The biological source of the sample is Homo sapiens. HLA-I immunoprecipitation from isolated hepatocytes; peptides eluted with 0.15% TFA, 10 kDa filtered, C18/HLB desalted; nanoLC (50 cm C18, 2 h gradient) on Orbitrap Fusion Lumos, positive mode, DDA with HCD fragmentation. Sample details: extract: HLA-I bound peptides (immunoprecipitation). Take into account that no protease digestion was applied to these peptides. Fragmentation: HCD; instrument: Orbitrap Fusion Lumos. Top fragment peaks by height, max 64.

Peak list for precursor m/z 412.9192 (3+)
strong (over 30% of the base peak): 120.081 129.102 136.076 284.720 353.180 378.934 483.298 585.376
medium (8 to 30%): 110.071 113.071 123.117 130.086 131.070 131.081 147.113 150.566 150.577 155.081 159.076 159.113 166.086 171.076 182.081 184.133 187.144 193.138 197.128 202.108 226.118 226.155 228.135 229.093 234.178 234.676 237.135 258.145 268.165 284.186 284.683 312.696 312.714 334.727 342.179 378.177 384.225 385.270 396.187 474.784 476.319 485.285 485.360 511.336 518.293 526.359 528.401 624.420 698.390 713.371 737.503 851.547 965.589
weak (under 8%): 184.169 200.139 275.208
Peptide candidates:
- GTINNLIHVKK, probability 99%
PTMs: none; Monoisotopic mass: 1235.7350 Da; Precursor error: +0.6 ppm; Intensity explained: 28%; Bond coverage: 8 of 10; Protein: 5'-AMP-activated protein kinase subunit beta-2 (PRKAB2, O43741); Position in protein: 147-157; Species: Homo sapiens; Measured neutral mass: 1235.736 Da; Residues whose order the peaks leave open: G1-T2, H8-V9
Fragment matches: 147.113 [y1], 275.208 [y2], 511.336 [y4], 624.420 [y5], 312.714 [y5^2], 737.503 [y6], 851.547 [y7], 965.589 [y8], 483.298 [y8^2], 159.076 [b2], 129.102 [y1-H2O], 130.086 [y1-NH3], 474.784 [y8-NH3^2], 131.081 [a2], 342.179 [internal-INN], 110.071 [imm. H]